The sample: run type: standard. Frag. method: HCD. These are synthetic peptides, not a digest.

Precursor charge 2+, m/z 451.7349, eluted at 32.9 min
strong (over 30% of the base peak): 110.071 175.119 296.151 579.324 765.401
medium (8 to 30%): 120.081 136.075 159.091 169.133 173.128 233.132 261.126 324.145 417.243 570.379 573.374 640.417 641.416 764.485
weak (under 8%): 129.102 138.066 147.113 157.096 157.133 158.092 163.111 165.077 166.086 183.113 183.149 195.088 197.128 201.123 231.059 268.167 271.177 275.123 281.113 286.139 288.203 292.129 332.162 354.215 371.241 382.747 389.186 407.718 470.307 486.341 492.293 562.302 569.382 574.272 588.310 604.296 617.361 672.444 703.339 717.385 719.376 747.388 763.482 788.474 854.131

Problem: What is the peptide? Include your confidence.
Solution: HWSGFLR
Conf.: 98%

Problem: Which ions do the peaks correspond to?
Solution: [(110.07, "imm. H"), (120.08, "imm. F"), (158.09, "y_1-17"), (159.09, "imm. W"), (175.12, "y_1"), (271.18, "y_2-17"), (288.20, "y_2"), (292.13, "internal SGF"), (296.15, "a_2"), (324.15, "b_2"), (492.29, "y_4"), (562.30, "y_5-17"), (579.32, "y_5"), (747.39, "y_6-18"), (765.40, "y_6")]

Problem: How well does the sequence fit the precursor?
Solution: Calculation gives m/z 451.7352, hence an error of -0.7 ppm.

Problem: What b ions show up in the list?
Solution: b2.

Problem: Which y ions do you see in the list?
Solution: y1, y2, y4, y5 and y6.

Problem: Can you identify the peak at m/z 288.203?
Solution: For m/z 288.203, the assignment is y_2: the last 2 residues (LR), charge 1+.